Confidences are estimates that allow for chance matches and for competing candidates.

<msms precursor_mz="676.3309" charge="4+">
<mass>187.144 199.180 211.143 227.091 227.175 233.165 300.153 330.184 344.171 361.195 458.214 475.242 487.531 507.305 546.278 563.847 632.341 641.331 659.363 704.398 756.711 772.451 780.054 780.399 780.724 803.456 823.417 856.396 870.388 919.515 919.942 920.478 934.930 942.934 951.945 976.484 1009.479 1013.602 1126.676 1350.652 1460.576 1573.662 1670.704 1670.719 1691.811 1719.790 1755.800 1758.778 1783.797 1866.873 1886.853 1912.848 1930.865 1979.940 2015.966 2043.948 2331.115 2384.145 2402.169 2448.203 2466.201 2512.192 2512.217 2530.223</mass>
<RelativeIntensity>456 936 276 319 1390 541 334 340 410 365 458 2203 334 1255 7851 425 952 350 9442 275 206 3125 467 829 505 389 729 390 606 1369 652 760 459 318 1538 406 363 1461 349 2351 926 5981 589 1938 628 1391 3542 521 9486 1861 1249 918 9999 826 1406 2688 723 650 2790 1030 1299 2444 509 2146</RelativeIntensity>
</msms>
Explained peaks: 361.195: y2 +WR, 475.242: y3 +N, 546.278: y4 +A, 659.363: y5 +L, 330.184: y5++, 772.451: y6 +I, 919.515: y7 +F, 2331.115: y18, 2402.169: y19 +A, 2530.223: y20 +Q, 1460.576: b12, 1573.662: b13 +L, 1670.719: b14 +P, 1783.797: b15 +L, 1930.865: b16 +F, 2043.948: b17 +I, 344.171: y2-NH3, 458.214: y3-NH3, 2384.145: y19-H2O, 2512.217: y20-H2O, 1719.790: b15-CH4SO, 1866.873: b16-CH4SO, 1912.848: b16-H2O, 1979.940: b17-CH4SO, 1755.800: a15, 2015.966: a17, 199.180: int(IL-CO), 211.143: int(LP), 227.175: int(IL)
Candidates, best first:
#1 TAQALM(ox)DFNREELPLFILANWR plus a calcium ion in place of two protons (+37.947 Da), site not determined	90%
Observed mass: 2701.294 Da

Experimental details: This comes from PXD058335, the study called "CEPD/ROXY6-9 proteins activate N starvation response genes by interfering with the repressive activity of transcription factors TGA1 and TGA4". Organism: Arabidopsis thaliana. The sample: strain: Col-0; material: root; treatment: biotin 150 µM, 1 h; extract: streptavidin pull-down of biotinylated proteins. Digestion enzyme: trypsin. The instrument in this experiment was Q Exactive HF. Charge deconvolution was applied to those fragments whose charge was readable.